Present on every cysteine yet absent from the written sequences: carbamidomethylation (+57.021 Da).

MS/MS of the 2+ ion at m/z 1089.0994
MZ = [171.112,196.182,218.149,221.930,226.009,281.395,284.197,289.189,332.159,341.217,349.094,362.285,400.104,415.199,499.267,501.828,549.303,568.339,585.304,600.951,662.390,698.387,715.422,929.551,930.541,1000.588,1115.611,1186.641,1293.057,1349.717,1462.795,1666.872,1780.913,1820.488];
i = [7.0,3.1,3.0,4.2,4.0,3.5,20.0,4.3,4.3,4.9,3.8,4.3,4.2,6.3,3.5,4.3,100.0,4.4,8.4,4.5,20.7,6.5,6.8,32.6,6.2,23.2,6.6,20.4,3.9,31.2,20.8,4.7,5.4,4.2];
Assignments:
  218.149 y2 +AK
  289.189 y3 +A
  549.303 y5 +PY
  662.390 y6 +I
  929.551 y9 +PAV
  1000.588 y10 +A
  1115.611 y11 +D
  1186.641 y12 +A
  1349.717 y13 +Y
  1462.795 y14 +L
  1666.872 y16 +GF
  1780.913 y17 +N
  171.112 b2 +AV
  284.197 b3 +I
  568.339 b6 +LNG
  715.422 b7 +F
  585.304 y12-17^2
  698.387 b7-17
  332.159 int(PYA)
  341.217 int(ILN)
Best match: AVILNGFLYADAPAVIPYAAK
Match probability: 0.99
PTMs: none
Molecular formula: C105H161N23O27
Calculated mass: 2176.1932 Da
Share of listed intensity explained: 85%
Backbone bonds with an ion: 15 of 20
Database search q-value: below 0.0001
Organism: Bacillus subtilis
Order not shown by the fragments: A1-V2, P13-V15, P17-Y18, A20-K21

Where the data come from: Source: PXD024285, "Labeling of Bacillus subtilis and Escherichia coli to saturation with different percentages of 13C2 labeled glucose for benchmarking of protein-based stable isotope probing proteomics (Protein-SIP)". Species listed for the study: Escherichia coli and Bacillus subtilis subsp. subtilis 6051-HGW. Sample conditions: strain: ATCC 6051; material: cells; medium: Bacillus minimal medium with glucose; treatment: glucose-2-13C labeling; dose: 0% 13C2 glucose (natural abundance). For digestion, trypsin was used. Mass spectrometer: Q Exactive Plus. Fragmentation method: HCD.